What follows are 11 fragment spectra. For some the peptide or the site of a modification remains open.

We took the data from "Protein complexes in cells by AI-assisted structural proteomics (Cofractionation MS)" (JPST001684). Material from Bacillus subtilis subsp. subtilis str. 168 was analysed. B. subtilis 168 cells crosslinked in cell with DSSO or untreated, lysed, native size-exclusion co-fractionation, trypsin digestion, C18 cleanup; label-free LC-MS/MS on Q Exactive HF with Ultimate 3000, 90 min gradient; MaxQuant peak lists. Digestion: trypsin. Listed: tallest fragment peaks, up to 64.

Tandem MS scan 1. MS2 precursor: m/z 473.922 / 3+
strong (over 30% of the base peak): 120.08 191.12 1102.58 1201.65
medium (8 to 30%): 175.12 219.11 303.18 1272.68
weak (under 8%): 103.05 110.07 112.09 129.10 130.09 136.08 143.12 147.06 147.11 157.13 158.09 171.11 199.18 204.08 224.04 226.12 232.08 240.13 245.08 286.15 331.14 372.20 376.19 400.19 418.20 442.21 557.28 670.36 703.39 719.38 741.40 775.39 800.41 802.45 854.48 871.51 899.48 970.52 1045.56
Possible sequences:
1. FAVGC[+71.0371]LAIRN[+0.9840]GAR - 0.90
From protein: 5'-nucleotidase YutF (yutF, O32125)
Assigned peaks: imm(R-NH3) (112.09); imm(F) (120.08); AV-CO internal (143.12); y1-NH3 (158.09); AV internal (171.11); y1 (175.12); a2 (191.12); GC[+71.0371]-CO internal (204.08); b2 (219.11); GC[+71.0371] internal (232.08); y3-NH3 (286.15); y3 (303.18); VGC[+71.0371] internal (331.14); y4-H2O (400.19); y4 (418.20); y5-NH3 (557.28); y6-NH3 (670.36); y7-NH3 (741.40); y8-NH3 (854.48); y8 (871.51); y9 (1045.56); y10 (1102.58); y11 (1201.65); y12 (1272.68)

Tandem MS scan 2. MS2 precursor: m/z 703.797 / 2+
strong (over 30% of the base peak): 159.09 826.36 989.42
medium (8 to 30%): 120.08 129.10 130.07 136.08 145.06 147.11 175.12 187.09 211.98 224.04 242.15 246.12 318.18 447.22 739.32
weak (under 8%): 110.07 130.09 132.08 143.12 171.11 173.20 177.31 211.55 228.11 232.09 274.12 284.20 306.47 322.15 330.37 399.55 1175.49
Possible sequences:
1. SGSWYSYEEE(+14.02)R - 0.80
2. SGSWYSYEE(+14.02)ER - 0.05
The site of the modification is ambiguous.
From protein: Protein RecA (recA, P16971)
Assigned peaks, assuming the first: imm(Y) (136.08); b2 (145.06); imm(W) (159.09); y1 (175.12); b3 (232.09); SW-CO internal (246.12); SW internal (274.12); y2 (318.18); y3 (447.22); y5 (739.32); y6 (826.36); y7 (989.42); y8 (1175.49)

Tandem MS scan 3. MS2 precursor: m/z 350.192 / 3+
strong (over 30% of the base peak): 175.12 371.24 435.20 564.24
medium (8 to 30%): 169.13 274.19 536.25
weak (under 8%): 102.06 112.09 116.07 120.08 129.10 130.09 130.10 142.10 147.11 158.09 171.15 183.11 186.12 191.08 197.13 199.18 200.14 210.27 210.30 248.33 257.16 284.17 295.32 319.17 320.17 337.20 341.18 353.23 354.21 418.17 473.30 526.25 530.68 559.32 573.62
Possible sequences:
1. RYDELPVR as its M+1 isotope - 0.99
Elemental formula: C46H74N14O14 | Calculated mass: 1046.5509 Da | Share of listed intensity explained: 81% | Backbone bonds with an ion: 6 of 7 | From protein: Probable 6-phospho-beta-glucosidase (licH, P46320)
Assigned peaks: imm(E) (102.06); imm(R-NH3) (112.09); y1-NH3 (158.09); PV-CO internal (169.13); y1 (175.12); y3 2+ (186.12); PV internal (197.13); y2-NH3 (257.16); y2 (274.19); b2 (320.17); y3-H2O (353.23); y3-NH3 (354.21); y3 (371.24); b3-NH3 (418.17); b3 (435.20); a4 (536.25); b4 (564.24)

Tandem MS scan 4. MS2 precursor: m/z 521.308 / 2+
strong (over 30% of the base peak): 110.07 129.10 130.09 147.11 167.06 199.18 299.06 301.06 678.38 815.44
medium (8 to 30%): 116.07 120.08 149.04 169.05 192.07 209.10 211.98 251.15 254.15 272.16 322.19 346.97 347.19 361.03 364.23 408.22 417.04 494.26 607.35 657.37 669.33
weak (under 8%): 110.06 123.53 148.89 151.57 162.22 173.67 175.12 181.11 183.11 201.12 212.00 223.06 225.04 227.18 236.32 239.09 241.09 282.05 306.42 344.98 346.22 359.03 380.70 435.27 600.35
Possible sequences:
1. LLHAIFGE(+14.02)K - 0.90
Elemental formula: C50H80N12O12 | Calculated mass: 1040.6019 Da | Share of listed intensity explained: 53% | Backbone bonds with an ion: 6 of 8 | From protein: DNA-directed RNA polymerase subunit beta (rpoB, P37870)
Assigned peaks: imm(H) (110.07); imm(F) (120.08); y1-H2O (129.10); y1-NH3 (130.09); y1 (147.11); HA-CO internal (181.11); a2 (199.18); HA internal (209.10); b2 (227.18); LH internal (251.15); y2-H2O (272.16); LHA internal (322.19); b3-H2O (346.22); y3 (347.19); b3 (364.23); y7 2+ (408.22); b4 (435.27); y4 (494.26); y5 (607.35); y6 (678.38); y7 (815.44)

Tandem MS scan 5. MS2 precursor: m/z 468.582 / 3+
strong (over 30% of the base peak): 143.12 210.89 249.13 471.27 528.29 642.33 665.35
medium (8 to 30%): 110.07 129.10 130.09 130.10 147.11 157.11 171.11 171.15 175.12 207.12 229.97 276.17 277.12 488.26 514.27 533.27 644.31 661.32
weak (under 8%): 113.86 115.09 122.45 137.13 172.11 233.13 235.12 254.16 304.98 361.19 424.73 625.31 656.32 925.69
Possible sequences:
1. RPYAPGPHGPGQR(+14.02) - 0.65
Assigned peaks: imm(H) (110.07); y1-NH3 (172.11); PH-CO internal (207.12); PH internal (235.12); b2 (254.16); b7-H2O 2+ (361.19); y4 (471.27); b4 (488.26); y5 (528.29); b6-NH3 (625.31); b6 (642.33); y6 (665.35)

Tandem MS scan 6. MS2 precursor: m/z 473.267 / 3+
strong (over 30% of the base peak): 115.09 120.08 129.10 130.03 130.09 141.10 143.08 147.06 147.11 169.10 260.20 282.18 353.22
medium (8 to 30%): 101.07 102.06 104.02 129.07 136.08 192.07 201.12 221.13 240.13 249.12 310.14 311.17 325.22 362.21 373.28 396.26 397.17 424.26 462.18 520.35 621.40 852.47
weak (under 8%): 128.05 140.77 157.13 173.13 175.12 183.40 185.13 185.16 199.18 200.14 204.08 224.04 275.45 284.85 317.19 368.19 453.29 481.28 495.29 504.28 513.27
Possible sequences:
1. AAPALAAGC[+71.0371]TFIIK - 0.90
From protein: Succinate-semialdehyde dehydrogenase [NADP(+)] (gabD, P94428)
Assigned peaks: AG-CO internal (101.07); a2 (115.09); imm(F) (120.08); AG internal (129.07); y1-H2O (129.10); y1-NH3 (130.09); AP-CO internal (141.10); b2 (143.08); y1 (147.11); AL-CO internal (157.13); AP internal (169.10); AL internal (185.13); TF-CO internal (221.13); b3 (240.13); TF internal (249.12); y2 (260.20); PAL internal (282.18); b4 (311.17); APAL internal (353.22); TFI internal (362.21); y3 (373.28); a5 (396.26); b5 (424.26); PALAAG internal (481.28); b6 (495.29); y4 (520.35); y5 (621.40); y7 (852.47)

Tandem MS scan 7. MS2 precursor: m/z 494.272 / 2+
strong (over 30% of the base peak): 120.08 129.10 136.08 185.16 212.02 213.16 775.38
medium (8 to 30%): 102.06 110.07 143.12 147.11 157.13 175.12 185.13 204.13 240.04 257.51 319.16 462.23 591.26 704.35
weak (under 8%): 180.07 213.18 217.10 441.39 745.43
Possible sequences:
1. LVAIEE(+14.02)DGK - 0.75
2. LVAIE(+14.02)EDGK - 0.10
The site of the modification is ambiguous.
From protein: Nicotinate phosphoribosyltransferase (pncB, O32090)
Assigned peaks, assuming the first: imm(E) (102.06); y1-H2O (129.10); y1 (147.11); AI-CO internal (157.13); AI internal (185.13); a2 (185.16); y2 (204.13); b2 (213.16); y3 (319.16); y4 (462.23); y5 (591.26); y6 (704.35); y7 (775.38)

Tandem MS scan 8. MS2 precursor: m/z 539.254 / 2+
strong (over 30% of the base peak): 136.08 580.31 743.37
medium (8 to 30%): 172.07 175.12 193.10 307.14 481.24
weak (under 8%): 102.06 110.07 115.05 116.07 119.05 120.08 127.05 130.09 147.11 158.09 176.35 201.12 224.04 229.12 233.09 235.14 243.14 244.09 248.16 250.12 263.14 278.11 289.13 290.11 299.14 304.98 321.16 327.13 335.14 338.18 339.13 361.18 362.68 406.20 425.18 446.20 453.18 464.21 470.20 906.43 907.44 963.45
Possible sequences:
1. GGGYYVE(+14.02)YR - 0.90
Elemental formula: C50H68N12O15 | Calculated mass: 1076.4927 Da | Share of listed intensity explained: 78% | Backbone bonds with an ion: 7 of 8 | From protein: Aerobic glycerol-3-phosphate dehydrogenase (glpD, P18158)
Assigned peaks: b2 (115.05); imm(Y) (136.08); y1-NH3 (158.09); b3 (172.07); y1 (175.12); YV-CO internal (235.14); VE(+14.02) internal (243.14); YV internal (263.14); GGY internal (278.11); YY-CO internal (299.14); a4 (307.14); y2-NH3 (321.16); YY internal (327.13); b4 (335.14); y2 (338.18); YVE(+14.02) internal (406.20); y3-NH3 (464.21); y3 (481.24); y4 (580.31); y5 (743.37); y6 (906.43); y7 (963.45)

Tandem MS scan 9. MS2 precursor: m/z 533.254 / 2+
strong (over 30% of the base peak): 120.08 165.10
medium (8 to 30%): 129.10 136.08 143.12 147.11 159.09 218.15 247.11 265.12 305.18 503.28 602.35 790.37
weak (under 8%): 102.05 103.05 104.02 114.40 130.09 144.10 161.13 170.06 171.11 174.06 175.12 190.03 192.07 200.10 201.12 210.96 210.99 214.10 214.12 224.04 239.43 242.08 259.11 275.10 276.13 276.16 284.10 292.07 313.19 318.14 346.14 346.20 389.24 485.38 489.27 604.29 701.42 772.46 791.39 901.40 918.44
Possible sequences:
1. FQWDE(+14.02)QAK - 0.70
Assigned peaks: imm(F) (120.08); y1-H2O (129.10); y1-NH3 (130.09); y1 (147.11); imm(W) (159.09); y2-NH3 (201.12); y2 (218.15); b2-NH3 (259.11); y3 (346.20); y4 (489.27); y5 (604.29); y6 (790.37); y7-NH3 (901.40); y7 (918.44)

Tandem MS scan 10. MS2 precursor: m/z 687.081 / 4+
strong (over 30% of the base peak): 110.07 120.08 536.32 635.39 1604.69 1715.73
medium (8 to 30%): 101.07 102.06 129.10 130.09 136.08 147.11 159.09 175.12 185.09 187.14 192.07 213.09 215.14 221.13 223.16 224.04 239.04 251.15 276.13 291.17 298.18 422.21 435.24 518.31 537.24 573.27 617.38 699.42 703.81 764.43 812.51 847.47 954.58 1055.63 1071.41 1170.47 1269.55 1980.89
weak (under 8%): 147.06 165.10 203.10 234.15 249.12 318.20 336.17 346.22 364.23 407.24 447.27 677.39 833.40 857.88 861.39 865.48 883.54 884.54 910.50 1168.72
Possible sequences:
1. HLITAVETFQPTHVVC[+71.0371]C[+71.0371]WDMGSK as its M+1 isotope - 0.90
From protein: 5'-3' exonuclease (ypcP, P54161)
Assigned peaks: imm(Q) (101.07); imm(E) (102.06); imm(H) (110.07); imm(F) (120.08); y1-H2O (129.10); y1-NH3 (130.09); y1 (147.11); imm(W) (159.09); IT-CO internal (187.14); IT internal (215.14); TF-CO internal (221.13); a2 (223.16); y2 (234.15); TF internal (249.12); b2 (251.15); FQ internal (276.13); y3 (291.17); b6 2+ (318.20); PTH internal (336.17); b3-H2O (346.22); b3 (364.23); y4 (422.21); PTHV internal (435.24); b4-H2O (447.27); b5-H2O (518.31); b5 (536.32); y5 (537.24); b6-H2O (617.38); b6 (635.39); y11 2+ (703.81); b7 (764.43); b8-H2O (847.47); y14-H2O 2+ (857.88); b8 (865.48); y8 (1071.41); y9 (1170.47); y10 (1269.55); y13 (1604.69); y14-NH3 (1715.73); y16 (1980.89)

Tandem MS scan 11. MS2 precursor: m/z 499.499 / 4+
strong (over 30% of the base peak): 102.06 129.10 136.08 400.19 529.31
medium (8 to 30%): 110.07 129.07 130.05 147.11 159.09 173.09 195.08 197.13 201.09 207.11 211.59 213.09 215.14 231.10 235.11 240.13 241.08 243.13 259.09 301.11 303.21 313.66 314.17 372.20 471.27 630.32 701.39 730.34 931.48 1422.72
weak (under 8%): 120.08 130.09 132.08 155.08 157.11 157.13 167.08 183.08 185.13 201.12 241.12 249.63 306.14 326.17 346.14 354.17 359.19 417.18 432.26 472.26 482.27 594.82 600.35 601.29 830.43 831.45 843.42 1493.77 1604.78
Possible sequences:
1. EEIEAYAEKTETAPEKR as its M+1 isotope - 0.99
Elemental formula: C85H136N22O33 | Calculated mass: 1992.9640 Da | Share of listed intensity explained: 41% | Backbone bonds with an ion: 12 of 16 | From protein: Tyrosine--tRNA ligase 1 (tyrS1, P22326)
Assigned peaks: a1 (102.06); imm(Y) (136.08); y1-H2O (157.11); a2 (231.10); b2-H2O (241.08); b2 (259.09); y2 (303.21); AYA internal (306.14); IEA internal (314.17); b3-H2O (354.17); EKT internal (359.19); y3 (432.26); y4 (529.31); y10 2+ (594.82); y5 (600.35); y11 2+ (630.32); y6 (701.39); y7 (830.43); y8 (931.48); y12 (1422.72); y13 (1493.77); y14-H2O (1604.78)